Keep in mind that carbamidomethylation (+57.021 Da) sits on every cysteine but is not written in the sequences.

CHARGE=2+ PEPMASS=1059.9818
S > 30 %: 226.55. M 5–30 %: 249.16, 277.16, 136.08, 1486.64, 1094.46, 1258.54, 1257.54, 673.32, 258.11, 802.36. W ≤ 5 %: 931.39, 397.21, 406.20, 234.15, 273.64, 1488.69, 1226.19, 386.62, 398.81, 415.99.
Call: YIEQVTQYYEEFEYSK (confidence 99%)
Calculated mass: 2117.9470 Da | Bonds covered: 8 of 15 | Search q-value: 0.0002 | From protein: Isoleucine--tRNA ligase (ileS, A0A1M7TER0) | Protein's organism: Fervidobacterium gondwanense | Measured neutral mass: 2117.949 Da | Stretches of unproven order: Y1-I2, Q4-V5, T6-Q7, Y8-E10, F12-E13, S15-K16
Peaks accounted for: 234.15 -> y2, 397.21 -> y3, 673.32 -> y5, 802.36 -> y6, 1257.54 -> y9, 1486.64 -> y11, 277.16 -> b2, 406.20 -> b3, 249.16 -> a2, 258.11 -> internal-EQ, 136.08 -> immonium Y, 1258.54 -> y9 M+1

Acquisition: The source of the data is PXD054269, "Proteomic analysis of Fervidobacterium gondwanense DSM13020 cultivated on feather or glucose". Species of origin: Fervidobacterium gondwanense DSM 13020. Sample details: strain: DSM 13020; genome: CP126501. enzyme=trypsin. Which instrument? Orbitrap Exploris 480.